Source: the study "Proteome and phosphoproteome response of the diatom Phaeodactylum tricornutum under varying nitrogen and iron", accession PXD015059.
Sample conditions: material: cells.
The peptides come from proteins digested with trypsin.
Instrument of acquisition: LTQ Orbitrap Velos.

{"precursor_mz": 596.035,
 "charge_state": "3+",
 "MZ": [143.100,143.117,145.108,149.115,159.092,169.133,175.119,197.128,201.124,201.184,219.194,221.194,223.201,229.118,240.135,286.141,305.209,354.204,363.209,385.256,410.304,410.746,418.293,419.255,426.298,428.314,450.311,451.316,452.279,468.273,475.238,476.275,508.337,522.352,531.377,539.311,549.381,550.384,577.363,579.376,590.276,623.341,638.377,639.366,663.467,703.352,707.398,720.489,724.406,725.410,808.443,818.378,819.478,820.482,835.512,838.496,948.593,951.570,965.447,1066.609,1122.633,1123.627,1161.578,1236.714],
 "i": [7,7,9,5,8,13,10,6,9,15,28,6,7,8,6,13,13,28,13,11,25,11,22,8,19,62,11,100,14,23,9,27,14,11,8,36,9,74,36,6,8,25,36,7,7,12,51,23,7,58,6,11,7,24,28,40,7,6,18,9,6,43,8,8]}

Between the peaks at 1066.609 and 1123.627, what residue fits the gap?
For a gap of 57.018, the match is glycine (G), with residue mass 57.021.

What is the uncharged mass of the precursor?
1785.083 Da, which is the difference m/z − 1.00728 multiplied by 3.

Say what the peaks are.
y1 451.316, y2 550.384, y3 663.467, y4 720.489, y5 835.512, y6 948.593, b1 468.273, b2 539.311, b3 638.377, b4 725.410, b5 838.496, b6 951.570, b7 1066.609, b8 1123.627, b9 1236.714, b4-H2O 707.398, b5-H2O 820.482, int. SI 201.124, int. LD 229.118, int. LDG 286.141, whole tag 305.209

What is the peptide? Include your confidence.
[+304.2054]-YAVSILDGLVK[+304.2054] - confident